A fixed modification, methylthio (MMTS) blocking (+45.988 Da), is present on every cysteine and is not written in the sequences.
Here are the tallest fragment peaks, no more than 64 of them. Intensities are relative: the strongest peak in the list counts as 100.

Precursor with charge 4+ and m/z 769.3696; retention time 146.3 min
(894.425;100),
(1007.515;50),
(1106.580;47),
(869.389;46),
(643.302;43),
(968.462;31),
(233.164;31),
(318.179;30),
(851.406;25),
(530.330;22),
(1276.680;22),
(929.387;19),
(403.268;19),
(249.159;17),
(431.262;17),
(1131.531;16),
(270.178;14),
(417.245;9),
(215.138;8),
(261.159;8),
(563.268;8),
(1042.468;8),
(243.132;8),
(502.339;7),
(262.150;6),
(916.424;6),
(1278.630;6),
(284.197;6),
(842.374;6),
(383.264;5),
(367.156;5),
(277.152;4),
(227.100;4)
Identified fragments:
- 842.374: y7
- 929.387: y8 +S
- 1042.468: y9 +L
- 851.406: y15(2+)
- 643.302: b5
- 869.389: b7 +PE
- 968.462: b8 +V
- 1131.531: b9 +Y
Suggested sequence: REELDPEVYLEPASYLQLSDEHANEK
Assignment confidence: 0.90
Monoisotopic mass: 3073.4516 Da; Backbone bonds with an ion: 8 of 25; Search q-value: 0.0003; From protein: NADPH-dependent diflavin oxidoreductase 1 (TAH18, Q12181); Location: 187-212; Neutral mass: 3073.449 Da
Probably mixed in: FIGLVLPSYAVDSR [z=2] - b2 261.159, y2 262.150, b3 318.179, b4 431.262, b5 530.330, y8 894.425, y9 1007.515, y10 1106.580, y12 1276.680

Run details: The sample was prepared from Saccharomyces cerevisiae. Experimental condition: material: whole cell lysate, affinity pulldown eluate; medium: YPD; time: mid-exponential phase. Digestion of the proteins employed trypsin. Instrument: Q Exactive.